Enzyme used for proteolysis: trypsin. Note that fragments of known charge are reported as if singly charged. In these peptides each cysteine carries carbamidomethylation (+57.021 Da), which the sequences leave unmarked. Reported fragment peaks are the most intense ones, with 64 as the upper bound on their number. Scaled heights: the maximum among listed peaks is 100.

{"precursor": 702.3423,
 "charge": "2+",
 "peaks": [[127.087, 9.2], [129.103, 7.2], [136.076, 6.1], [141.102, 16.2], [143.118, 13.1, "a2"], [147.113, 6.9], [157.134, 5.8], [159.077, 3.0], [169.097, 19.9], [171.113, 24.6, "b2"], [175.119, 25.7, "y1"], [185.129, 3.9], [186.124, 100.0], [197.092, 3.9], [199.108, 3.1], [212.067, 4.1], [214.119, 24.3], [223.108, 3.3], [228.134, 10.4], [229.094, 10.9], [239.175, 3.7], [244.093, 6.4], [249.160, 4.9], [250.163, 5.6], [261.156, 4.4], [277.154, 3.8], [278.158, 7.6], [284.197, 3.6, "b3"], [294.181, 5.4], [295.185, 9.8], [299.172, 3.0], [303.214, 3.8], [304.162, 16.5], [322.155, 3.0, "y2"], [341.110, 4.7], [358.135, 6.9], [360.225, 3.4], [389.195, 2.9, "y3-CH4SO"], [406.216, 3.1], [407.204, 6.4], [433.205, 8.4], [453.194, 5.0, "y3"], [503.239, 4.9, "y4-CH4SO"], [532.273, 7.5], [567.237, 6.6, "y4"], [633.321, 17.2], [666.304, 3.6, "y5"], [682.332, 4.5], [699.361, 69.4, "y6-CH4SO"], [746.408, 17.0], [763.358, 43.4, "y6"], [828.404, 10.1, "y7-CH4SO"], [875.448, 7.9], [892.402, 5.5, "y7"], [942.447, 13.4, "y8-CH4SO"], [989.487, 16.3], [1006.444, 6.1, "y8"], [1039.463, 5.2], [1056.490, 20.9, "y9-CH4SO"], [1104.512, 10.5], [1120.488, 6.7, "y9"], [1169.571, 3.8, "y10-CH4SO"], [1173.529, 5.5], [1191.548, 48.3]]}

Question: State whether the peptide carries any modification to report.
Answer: Yes, this peptide has oxidation on M11.

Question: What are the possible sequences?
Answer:
1) VAINNEPVNMM(ox)R	0.90
2) VAINNEPVNM(ox)MR	0.10
The fragments leave the site open.

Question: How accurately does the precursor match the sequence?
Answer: The deviation from the calculated m/z of 702.3421 is +0.2 ppm.